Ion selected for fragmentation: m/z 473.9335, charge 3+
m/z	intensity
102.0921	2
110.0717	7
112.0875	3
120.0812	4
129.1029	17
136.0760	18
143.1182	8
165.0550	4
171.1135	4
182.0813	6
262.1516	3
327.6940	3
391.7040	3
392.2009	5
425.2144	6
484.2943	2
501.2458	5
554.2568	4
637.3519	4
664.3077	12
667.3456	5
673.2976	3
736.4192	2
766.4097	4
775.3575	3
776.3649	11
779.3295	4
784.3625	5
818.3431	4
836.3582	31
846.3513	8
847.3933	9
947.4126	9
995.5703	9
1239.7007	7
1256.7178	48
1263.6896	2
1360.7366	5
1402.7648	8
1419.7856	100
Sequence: RVQGGRVIESRY
Certainty: 0.99
Mods: none
Formula: C60H102N22O18
Mass error: +3.1 ppm
Bond coverage: 6 of 11
Neutral mass: 1418.779 Da
Residues the ladder does not order: V2-R6, S10-R11
Peak assignments:
102.0921	2	unassigned
110.0717	7	unassigned
112.0875	3	imm(R-NH3)
120.0812	4	unassigned
129.1029	17	unassigned
136.0760	18	imm(Y)
143.1182	8	unassigned
165.0550	4	unassigned
171.1135	4	unassigned
182.0813	6	y1
262.1516	3	unassigned
327.6940	3	b6++
391.7040	3	unassigned
392.2009	5	unassigned
425.2144	6	y3
484.2943	2	unassigned
501.2458	5	unassigned
554.2568	4	y4
637.3519	4	b6-NH3
664.3077	12	unassigned
667.3456	5	y5
673.2976	3	unassigned
736.4192	2	b7-NH3
766.4097	4	y6
775.3575	3	unassigned
776.3649	11	unassigned
779.3295	4	unassigned
784.3625	5	unassigned
818.3431	4	unassigned
836.3582	31	unassigned
846.3513	8	unassigned
847.3933	9	unassigned
947.4126	9	unassigned
995.5703	9	b9
1239.7007	7	unassigned
1256.7178	48	unassigned
1263.6896	2	y11
1360.7366	5	unassigned
1402.7648	8	unassigned
1419.7856	100	precursor

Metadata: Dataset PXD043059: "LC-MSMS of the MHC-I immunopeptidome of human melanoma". The sample was taken from Homo sapiens. Experimental condition: extract: MHC class I immunoprecipitated peptides. The peptides were measured without protease digestion. Acquired on orbitrap.